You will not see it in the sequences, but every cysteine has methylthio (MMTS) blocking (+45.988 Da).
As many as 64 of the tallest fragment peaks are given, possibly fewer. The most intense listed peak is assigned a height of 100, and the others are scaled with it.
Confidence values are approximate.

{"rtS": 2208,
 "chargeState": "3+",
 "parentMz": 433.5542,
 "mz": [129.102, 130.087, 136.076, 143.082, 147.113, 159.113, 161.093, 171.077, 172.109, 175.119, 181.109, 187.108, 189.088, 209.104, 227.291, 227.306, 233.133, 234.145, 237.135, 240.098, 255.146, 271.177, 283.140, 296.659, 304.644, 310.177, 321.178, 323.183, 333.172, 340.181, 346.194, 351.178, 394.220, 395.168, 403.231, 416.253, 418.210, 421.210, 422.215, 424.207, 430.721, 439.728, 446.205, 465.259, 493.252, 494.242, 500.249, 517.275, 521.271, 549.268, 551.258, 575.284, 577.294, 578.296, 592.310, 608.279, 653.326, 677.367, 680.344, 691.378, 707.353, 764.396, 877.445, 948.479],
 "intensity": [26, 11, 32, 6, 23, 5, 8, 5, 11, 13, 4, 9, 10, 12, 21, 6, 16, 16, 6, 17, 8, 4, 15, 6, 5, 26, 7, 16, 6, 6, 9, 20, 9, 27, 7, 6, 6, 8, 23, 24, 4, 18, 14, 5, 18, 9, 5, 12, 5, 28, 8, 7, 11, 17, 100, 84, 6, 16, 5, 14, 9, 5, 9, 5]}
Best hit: GGVHAADVAT(-h2o)QYK - 0.90
Molecular formula: C57H87N17O18
Theoretical neutral mass: 1297.6415 Da
Bond coverage: 8 of 12
Neutral mass: 1297.641 Da
Residues whose order the peaks leave open: G1-H4, T10-Q11
Assigned peaks: 129.102 [y1-H2O]; 130.087 [y1-NH3]; 136.076 [immonium Y]; 143.082 [internal-AA]; 147.113 [y1]; 181.109 [internal-HA-CO]; 209.104 [internal-HA]; 237.135 [internal-VH]; 283.140 [internal-AT(-h2o)Q]; 296.659 [y5++]; 304.644 [b7++]; 310.177 [y2]; 323.183 [a4]; 346.194 [y6++]; 351.178 [b4]; 394.220 [a5]; 395.168 [internal-HAAD]; 421.210 [y3-NH3]; 422.215 [b5]; 446.205 [internal-AT(-h2o)QY]; 465.259 [a6]; 493.252 [b6]; 521.271 [y4]; 575.284 [y5-NH3]; 592.310 [y5]; 608.279 [b7]; 691.378 [y6]; 707.353 [b8]; 877.445 [y8]; 948.479 [y9]

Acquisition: Source species: Arabidopsis thaliana. The sample: strain: Col-0; material: seedlings, 7-day-old; extract: streptavidin pull-down of biotinylated proteins, on-bead trypsin digest. The peptides come from proteins digested with trypsin. Measured on Orbitrap Exploris 480 (HCD).